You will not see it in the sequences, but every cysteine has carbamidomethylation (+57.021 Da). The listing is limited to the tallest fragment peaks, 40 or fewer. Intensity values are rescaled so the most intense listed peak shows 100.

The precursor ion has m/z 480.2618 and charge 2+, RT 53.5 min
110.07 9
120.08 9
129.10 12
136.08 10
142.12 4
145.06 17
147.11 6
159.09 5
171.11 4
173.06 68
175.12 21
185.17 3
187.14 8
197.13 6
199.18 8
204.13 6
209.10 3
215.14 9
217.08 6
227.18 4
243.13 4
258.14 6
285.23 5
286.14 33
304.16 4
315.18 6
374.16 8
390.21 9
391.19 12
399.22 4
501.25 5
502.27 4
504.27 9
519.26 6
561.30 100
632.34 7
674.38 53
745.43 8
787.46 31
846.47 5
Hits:
* AVDISIEGR (prob. 90%)
Chemical formula: C40H70N12O15; Calculated mass: 958.5084 Da; Intensity explained: 44%; Taxon: Apis mellifera; Neutral mass: 958.509 Da
Annotation:
110.07 9 unknown
120.08 9 unknown
129.10 12 unknown
136.08 10 unknown
142.12 4 unknown
145.06 17 unknown
147.11 6 unknown
159.09 5 unknown
171.11 4 b2
173.06 68 unknown
175.12 21 y1
185.17 3 unknown
187.14 8 unknown
197.13 6 unknown
199.18 8 unknown
204.13 6 unknown
209.10 3 unknown
215.14 9 internal-IE-CO
217.08 6 unknown
227.18 4 unknown
243.13 4 internal-IE
258.14 6 a3
285.23 5 unknown
286.14 33 b3
304.16 4 unknown
315.18 6 unknown
374.16 8 unknown
390.21 9 unknown
391.19 12 unknown
399.22 4 b4
501.25 5 unknown
502.27 4 unknown
504.27 9 unknown
519.26 6 unknown
561.30 100 y5
632.34 7 unknown
674.38 53 y6
745.43 8 unknown
787.46 31 unknown
846.47 5 unknown

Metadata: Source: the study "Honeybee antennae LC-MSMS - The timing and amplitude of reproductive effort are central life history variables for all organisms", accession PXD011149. The biological source of the sample is Apis mellifera. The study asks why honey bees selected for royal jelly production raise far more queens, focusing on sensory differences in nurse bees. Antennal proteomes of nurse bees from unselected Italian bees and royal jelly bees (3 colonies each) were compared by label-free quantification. The protein sample was treated with trypsin for digestion. Instrument = Q Exactive.